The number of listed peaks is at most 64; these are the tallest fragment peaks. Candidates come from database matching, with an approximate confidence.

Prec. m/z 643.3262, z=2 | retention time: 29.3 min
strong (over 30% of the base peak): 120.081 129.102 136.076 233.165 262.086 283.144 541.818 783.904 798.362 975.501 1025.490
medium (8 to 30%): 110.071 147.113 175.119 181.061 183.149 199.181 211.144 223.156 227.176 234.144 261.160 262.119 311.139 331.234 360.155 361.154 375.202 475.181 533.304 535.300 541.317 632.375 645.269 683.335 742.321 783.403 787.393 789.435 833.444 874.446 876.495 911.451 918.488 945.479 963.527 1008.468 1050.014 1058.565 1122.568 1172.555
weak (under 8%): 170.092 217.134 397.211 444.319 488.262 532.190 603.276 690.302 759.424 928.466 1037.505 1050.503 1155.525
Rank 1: IFNLDTNAYSK
Confidence in the match: almost certain
Modifications: none; Monoisotopic mass: 1284.6350 Da; Precursor mass error: +2.2 ppm; Intensity explained: 38%; Backbone bonds with an ion: 8 of 10; Stretches of unproven order: T6-A8
Fragment ions:
ion	m/z
imm. Y	136.076
imm. F	120.081
a2	233.165
y9	1025.490
y1-H2O	129.102
y7	798.362
b2	261.160
y8	911.451
y6	683.335
b3	375.202
y10	1172.555
y1	147.113
y9-NH3	1008.468
y2	234.144
y3	397.211
y10-NH3	1155.525

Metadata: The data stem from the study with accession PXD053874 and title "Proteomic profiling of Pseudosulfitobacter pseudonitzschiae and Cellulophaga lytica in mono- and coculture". The study covers Cellulophaga lytica and Pseudosulfitobacter pseudonitzschiae. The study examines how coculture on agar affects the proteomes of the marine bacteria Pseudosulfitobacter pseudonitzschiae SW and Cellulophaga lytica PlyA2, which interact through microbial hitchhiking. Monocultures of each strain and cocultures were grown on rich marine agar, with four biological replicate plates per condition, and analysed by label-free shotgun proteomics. Conditions of this sample: material: cells from agar colonies; medium: RMAR agar (1.2% agar). Digestion was done with trypsin. MS2 spectra: HCD, acquired on Orbitrap Exploris 480.